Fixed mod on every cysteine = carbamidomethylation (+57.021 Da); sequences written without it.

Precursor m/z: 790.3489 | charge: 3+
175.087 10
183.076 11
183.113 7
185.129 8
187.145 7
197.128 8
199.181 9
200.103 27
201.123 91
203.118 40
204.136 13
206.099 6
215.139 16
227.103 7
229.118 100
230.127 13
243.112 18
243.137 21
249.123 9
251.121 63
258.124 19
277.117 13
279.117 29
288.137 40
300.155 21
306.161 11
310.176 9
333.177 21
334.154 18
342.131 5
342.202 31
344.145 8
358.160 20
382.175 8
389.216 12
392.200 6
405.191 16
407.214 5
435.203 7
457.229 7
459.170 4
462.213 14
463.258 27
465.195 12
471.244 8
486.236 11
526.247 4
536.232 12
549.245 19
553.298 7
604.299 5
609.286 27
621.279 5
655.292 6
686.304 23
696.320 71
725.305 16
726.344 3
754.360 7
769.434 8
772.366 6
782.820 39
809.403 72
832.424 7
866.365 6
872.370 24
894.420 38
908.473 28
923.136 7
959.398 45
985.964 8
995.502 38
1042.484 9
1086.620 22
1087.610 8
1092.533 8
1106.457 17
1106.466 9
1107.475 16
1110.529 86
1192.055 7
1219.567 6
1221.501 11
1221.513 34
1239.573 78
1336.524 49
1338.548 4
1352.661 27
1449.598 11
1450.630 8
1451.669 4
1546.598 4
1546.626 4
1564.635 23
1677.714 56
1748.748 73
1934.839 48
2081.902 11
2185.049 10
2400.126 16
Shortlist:
- GVMFWAIDLDDFSGEHCGQGK - confident
Formula: C104H149N27O33S2
Calculated monoisotopic mass: 2368.0253 Da
Intensity explained: 33%
Bond coverage: 15 of 20
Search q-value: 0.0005
Order not shown by the fragments: G1-M3, G14-E15, G18-Q19, G20-K21
Annotated peaks: y16 = 1748.748, y15 = 1677.714, y12 = 1336.524, y17 = 1934.839, y9 = 959.398, b3 = 288.137, y14^2 = 782.820, internal IDL = 342.202, y8 = 872.370, y14 = 1564.635, y6 = 686.304, internal AID = 300.155, y5 = 549.245, y13^2 = 725.305, internal FWA = 405.191, y2 = 204.136, internal MFWA = 536.232, y4 = 389.216, internal MFW = 465.195, y11 = 1221.501, internal WAID = 486.236, y18 = 2081.902, y13 = 1449.598, y10 = 1106.466, internal DLD = 344.145, internal IDLD = 457.229, b4 = 435.203, y16-NH3^2 = 866.365, a4 = 407.214, b5 = 621.279, internal DLDD = 459.170, y14-H2O = 1546.626

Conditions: Taxon: Nematostella vectensis. The protease used was trypsin. Which instrument? Q Exactive. Where isotope peaks gave a fragment's charge, it was converted to its singly charged m/z.